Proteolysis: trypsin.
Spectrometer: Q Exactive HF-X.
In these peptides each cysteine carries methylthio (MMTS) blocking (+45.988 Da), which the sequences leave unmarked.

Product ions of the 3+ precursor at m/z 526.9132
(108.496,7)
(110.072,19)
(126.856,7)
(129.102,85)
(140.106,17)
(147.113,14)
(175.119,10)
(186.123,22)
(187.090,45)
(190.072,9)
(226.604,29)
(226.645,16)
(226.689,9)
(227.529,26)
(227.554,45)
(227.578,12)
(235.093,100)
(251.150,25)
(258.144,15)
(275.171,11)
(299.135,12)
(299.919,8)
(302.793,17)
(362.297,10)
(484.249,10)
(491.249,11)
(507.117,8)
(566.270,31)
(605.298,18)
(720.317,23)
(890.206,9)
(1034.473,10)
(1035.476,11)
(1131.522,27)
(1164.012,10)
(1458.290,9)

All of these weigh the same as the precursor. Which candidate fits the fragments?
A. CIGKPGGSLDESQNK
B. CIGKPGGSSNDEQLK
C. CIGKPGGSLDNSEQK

Candidate C, CIGKPGGSLDNSEQK. The b and y ions that match come to 6 for A, 4 for B and 8 for C.

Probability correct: 0.99
Assignments:
* 147.113 = y1
* 275.171 = y2
* 491.249 = y4
* 605.298 = y5
* 720.317 = y6
* 1034.473 = y10
* 1131.522 = y11
* 566.270 = y11++
* 129.102 = y1-H2O
* 258.144 = y2-NH3
* 235.093 = a2
* 299.135 = internal-PGGS
* 1035.476 = y10 M+1